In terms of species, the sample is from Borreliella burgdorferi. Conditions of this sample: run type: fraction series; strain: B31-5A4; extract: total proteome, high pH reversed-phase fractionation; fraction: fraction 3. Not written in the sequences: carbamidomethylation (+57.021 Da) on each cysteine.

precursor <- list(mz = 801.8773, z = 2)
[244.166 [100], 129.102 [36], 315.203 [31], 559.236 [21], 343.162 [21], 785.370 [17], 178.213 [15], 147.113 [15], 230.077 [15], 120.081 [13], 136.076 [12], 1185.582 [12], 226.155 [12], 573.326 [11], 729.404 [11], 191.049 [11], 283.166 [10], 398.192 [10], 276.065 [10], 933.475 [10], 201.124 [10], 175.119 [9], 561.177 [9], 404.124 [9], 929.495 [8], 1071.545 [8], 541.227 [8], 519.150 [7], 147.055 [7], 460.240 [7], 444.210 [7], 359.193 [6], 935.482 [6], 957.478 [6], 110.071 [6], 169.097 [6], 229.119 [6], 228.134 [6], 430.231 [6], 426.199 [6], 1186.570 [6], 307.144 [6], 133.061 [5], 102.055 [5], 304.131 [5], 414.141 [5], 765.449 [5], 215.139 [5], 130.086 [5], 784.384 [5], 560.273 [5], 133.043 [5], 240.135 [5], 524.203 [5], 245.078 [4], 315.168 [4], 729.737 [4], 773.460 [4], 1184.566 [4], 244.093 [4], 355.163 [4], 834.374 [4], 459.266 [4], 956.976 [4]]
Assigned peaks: nothing assigned
Putative peptide: no confident match
Precursor neutral mass: 1601.740 Da